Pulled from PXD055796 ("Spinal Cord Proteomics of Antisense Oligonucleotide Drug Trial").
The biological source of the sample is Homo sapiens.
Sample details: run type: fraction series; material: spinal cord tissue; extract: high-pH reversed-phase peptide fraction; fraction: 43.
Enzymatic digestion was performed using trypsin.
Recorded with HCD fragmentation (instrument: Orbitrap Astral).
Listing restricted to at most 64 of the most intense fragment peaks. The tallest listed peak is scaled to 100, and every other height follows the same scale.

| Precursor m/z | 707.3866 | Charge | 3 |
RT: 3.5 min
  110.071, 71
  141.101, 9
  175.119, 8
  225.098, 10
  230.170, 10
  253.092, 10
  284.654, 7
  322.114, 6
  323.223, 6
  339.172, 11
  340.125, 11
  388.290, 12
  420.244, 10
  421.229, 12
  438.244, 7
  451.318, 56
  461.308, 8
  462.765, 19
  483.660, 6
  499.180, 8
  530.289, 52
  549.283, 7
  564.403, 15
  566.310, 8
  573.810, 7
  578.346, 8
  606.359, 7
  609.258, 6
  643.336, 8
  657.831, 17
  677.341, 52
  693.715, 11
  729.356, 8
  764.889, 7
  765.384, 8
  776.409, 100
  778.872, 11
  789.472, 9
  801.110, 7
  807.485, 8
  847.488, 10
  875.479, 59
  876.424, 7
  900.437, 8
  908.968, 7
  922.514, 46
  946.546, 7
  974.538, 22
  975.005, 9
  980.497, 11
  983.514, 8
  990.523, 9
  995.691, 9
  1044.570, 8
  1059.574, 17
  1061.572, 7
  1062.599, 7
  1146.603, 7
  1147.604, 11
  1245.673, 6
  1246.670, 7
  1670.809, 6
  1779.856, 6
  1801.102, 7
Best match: [TMTpro]-DEQVVVSHDENLK[TMTpro]
Conf.: 99%
PTMs: a TMTpro tag on the N-terminus and a TMTpro tag on K13 | Molecular formula: C79[13C]14H152N20[15N]4O31 | Calculated monoisotopic mass: 2119.1406 Da | Share of listed intensity explained: 65% | Protein: Lysophospholipase D GDPD1 (GDPD1, Q8N9F7) | Location: 80-92 | Species: Homo sapiens | Measured neutral mass: 2119.138 Da | Order not shown by the fragments: E10-N11
Fragment assignments: 110.071 -> immonium H; 225.098 -> internal SH; 253.092 -> internal HD; 322.114 -> internal SHD-H2O; 340.125 -> internal SHD; 420.244 -> b1; 451.318 -> y1; 530.289 -> y6++; 549.283 -> b2; 564.403 -> y2; 573.810 -> y7++; 677.341 -> b3; 776.409 -> b4; 778.872 -> b11++; 789.472 -> y4-H2O; 807.485 -> y4; 847.488 -> a5; 875.479 -> b5; 922.514 -> y5; 946.546 -> a6; 974.538 -> b6; 1059.574 -> y6; 1061.572 -> b7; 1146.603 -> y7; 1245.673 -> y8; 1246.670 -> y8 isotope